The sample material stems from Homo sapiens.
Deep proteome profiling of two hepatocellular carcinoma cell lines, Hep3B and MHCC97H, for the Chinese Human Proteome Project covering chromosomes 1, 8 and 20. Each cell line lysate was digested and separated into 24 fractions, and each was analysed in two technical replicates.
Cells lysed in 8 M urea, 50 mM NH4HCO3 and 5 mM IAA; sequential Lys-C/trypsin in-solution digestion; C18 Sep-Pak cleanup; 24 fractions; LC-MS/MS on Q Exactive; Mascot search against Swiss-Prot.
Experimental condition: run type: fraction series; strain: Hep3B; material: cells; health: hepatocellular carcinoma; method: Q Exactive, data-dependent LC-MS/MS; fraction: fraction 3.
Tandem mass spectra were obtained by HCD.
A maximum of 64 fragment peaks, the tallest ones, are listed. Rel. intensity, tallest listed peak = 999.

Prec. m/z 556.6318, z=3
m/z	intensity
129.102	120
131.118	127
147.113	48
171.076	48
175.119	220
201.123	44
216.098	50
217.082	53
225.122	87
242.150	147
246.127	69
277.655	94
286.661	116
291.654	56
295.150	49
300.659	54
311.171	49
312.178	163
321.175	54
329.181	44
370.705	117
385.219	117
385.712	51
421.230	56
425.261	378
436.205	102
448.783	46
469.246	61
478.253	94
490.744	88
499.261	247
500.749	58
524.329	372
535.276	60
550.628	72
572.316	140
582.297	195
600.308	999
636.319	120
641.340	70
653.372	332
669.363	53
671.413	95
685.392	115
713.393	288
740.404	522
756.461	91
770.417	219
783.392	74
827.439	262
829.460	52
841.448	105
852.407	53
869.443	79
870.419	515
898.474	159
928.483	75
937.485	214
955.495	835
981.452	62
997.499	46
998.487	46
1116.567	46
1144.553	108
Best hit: RLDNTLGGTSEVIHR
Probability: 99%
Modifications: none
Monoisotopic mass: 1666.8751 Da
Backbone bonds with an ion: 12 of 14
Neutral mass: 1666.874 Da
Residues whose order the peaks leave open: R1-D3
Peak labels:
  600.308 b5
  955.495 y9
  740.404 y6
  425.261 y3
  524.329 y4
  653.372 y5
  713.393 b6
  827.439 b8
  499.261 b4
  175.119 y1
  770.417 b7
  937.485 y9-H2O
  582.297 b5-H2O
  312.178 y2
  898.474 y8
  572.316 a5
  385.219 b3
  370.705 y6^2
  1144.553 b11
  841.448 y7
  478.253 y9^2
  928.483 b9
  550.628 precursor-H2O^3
  469.246 y9-H2O^2
  421.230 y7^2
  291.654 b5-H2O^2
  300.659 b5^2
  217.082 internal SE
  385.712 b7^2
  216.098 internal NT
  295.150 y2-NH3
  1116.567 a11
  997.499 b10-H2O
  998.487 b10-NH3
Likely co-fragmented peptide: LQSFTVDSSK (2+), giving y1 147.113, b2 242.150, y3 321.175, b3 329.181, y4 436.205, y6 636.319, y7 783.392, y8 870.419